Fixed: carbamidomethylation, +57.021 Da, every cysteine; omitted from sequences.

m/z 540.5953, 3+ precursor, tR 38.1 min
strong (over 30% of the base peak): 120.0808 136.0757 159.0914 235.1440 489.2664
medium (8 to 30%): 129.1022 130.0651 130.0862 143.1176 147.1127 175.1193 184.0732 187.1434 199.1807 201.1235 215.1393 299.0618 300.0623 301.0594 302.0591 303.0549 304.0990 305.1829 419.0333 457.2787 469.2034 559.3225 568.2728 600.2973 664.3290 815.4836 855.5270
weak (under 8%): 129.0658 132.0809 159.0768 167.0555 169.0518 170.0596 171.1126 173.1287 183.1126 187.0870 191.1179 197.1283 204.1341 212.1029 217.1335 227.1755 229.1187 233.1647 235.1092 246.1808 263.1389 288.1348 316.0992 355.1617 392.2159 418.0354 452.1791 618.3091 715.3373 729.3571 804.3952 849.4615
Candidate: NPEGAVFTWEPSTGK, probability 99%
Mods: none
Molecular formula: C73H106N18O24
Precursor error: +0.8 ppm
Share of listed intensity explained: 41%
Order not fixed by the main ion series: N1-P2, E3-A5
Ions assigned: 120.0808 immonium F; 129.1022 y1-H2O; 130.0862 y1-NH3; 147.1127 y1; 159.0914 immonium W; 204.1341 y2; 212.1029 b2; 305.1829 y3; 355.1617 PEGA internal; 392.2159 y4; 452.1791 b5-NH3; 469.2034 b5; 489.2664 y5; 568.2728 b6; 600.2973 y6-H2O; 618.3091 y6; 715.3373 b7; 804.3952 y7

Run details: The material is from Mus musculus. The sample: material: feces. Proteolytic enzyme: trypsin. Run on Q Exactive.